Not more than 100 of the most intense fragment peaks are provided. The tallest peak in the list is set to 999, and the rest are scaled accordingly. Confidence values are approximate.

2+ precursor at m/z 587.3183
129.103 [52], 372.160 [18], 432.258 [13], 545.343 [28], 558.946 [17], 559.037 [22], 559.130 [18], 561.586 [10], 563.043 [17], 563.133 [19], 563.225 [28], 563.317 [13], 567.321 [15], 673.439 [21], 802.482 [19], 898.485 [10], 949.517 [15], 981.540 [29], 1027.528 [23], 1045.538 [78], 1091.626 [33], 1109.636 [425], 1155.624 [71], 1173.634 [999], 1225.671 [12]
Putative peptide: (pyro)-QLM(ox)EKLREK
Probability: 90%
Competing matches: -
Chemical formula: C50H88N14O16S
Theoretical neutral mass: 1172.6223 Da
Matched intensity: 60%
Backbone bonds with an ion: 7 of 8
Observed mass: 1172.622 Da
Stretches of unproven order: Q1-L2
Fragment assignments: y1-H2O 129.103, b3 372.160, y3 432.258, y4 545.343, y5 673.439, y6 802.482, b7 898.485, y7 949.517, b8 1027.528, precursor 1173.634

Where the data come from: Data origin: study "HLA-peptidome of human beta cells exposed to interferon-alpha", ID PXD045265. Taxonomy: Homo sapiens. Sample details: strain: ECN90 beta-cell line; material: pancreatic beta cells; treatment: interferon-alpha; fraction: even HPLC fractions pool. There was no protease digestion in this experiment. MS/MS acquired on Q Exactive HF.